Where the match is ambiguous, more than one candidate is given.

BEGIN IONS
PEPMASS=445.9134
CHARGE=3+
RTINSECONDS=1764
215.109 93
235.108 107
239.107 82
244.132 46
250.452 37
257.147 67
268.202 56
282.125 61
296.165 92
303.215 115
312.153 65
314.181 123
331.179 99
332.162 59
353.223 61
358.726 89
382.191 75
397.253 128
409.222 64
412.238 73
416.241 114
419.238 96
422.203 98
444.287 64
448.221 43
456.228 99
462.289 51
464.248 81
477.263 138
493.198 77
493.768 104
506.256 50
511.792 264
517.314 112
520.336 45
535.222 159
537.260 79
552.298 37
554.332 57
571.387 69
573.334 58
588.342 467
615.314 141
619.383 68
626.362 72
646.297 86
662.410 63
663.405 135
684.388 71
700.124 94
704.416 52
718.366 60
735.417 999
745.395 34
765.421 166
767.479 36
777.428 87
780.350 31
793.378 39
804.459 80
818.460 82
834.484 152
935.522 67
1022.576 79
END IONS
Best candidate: EIASTVFAVDKR - confident, 99%
Modifications: none
Chemical formula: C59H98N16O19
Error: -0.8 ppm
Share of listed intensity explained: 35%
Cleavages seen: 7 of 11
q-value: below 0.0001
Order taken from the database: E1-A3, V9-D10, K11-R12
Ion assignments: 303.215 y2, 517.314 y4, 588.342 y5, 735.417 y6, 834.484 y7, 935.522 y8, 1022.576 y9, 511.792 y9(2+), 296.165 b3-H2O

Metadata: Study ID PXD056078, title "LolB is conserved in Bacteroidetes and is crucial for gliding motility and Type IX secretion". The sample originates from Flavobacterium johnsoniae. Digest: trypsin. The experiment used timsTOF Pro as its mass spectrometer.